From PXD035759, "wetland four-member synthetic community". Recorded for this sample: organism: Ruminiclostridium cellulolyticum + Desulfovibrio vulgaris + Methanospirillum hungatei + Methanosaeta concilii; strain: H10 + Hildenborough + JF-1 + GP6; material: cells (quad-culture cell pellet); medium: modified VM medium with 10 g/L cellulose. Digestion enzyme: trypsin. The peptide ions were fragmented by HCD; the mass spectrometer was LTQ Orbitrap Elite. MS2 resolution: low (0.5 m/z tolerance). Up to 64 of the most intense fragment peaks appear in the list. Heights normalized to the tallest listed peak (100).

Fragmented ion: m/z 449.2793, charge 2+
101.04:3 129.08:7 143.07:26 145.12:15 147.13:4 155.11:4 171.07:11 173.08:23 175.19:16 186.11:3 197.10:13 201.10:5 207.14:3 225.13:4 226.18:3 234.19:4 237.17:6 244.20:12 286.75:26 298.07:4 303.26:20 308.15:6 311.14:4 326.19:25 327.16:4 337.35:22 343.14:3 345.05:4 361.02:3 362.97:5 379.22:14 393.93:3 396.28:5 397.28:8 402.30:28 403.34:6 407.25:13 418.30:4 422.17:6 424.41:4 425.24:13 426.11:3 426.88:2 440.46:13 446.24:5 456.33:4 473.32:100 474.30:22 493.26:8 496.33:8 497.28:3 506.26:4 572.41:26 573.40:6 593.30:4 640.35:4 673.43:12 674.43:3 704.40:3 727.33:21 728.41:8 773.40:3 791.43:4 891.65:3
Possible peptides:
1. [Gln->pyro-Glu]-QLTVAVKR: 99%
Calculated monoisotopic mass: 896.5444 Da
Error: -0.3 ppm
Share of listed intensity explained: 62%
Protein: Small ribosomal subunit protein bS18 (rpsR, B8I3W8)
Protein's organism: Ruminiclostridium cellulolyticum
Observed mass: 896.544 Da
Identified fragments:
101.04 3 ?
129.08 7 ?
143.07 26 ?
145.12 15 ?
147.13 4 ?
155.11 4 ?
171.07 11 ?
173.08 23 ?
175.19 16 y1
186.11 3 ?
197.10 13 a2
201.10 5 ?
207.14 3 b2-H2O
225.13 4 b2
226.18 3 ?
234.19 4 ?
237.17 6 y4++
244.20 12 ?
286.75 26 y5++
298.07 4 ?
303.26 20 y2
308.15 6 b3-H2O
311.14 4 ?
326.19 25 b3
327.16 4 ?
337.35 22 y6++
343.14 3 ?
345.05 4 ?
361.02 3 ?
362.97 5 ?
379.22 14 ?
393.93 3 ?
396.28 5 ?
397.28 8 a4
402.30 28 y3
403.34 6 y3 iso1
407.25 13 b4-H2O
418.30 4 ?
422.17 6 ?
424.41 4 ?
425.24 13 b4
426.11 3 b4 iso1
426.88 2 ?
440.46 13 prec-H2O++
446.24 5 ?
456.33 4 y4-NH3
473.32 100 y4
474.30 22 y4 iso1
493.26 8 ?
496.33 8 b5
497.28 3 b5 iso1
506.26 4 ?
572.41 26 y5
573.40 6 y5 iso1
593.30 4 ?
640.35 4 ?
673.43 12 y6
674.43 3 y6 iso1
704.40 3 ?
727.33 21 ?
728.41 8 ?
773.40 3 ?
791.43 4 ?
891.65 3 ?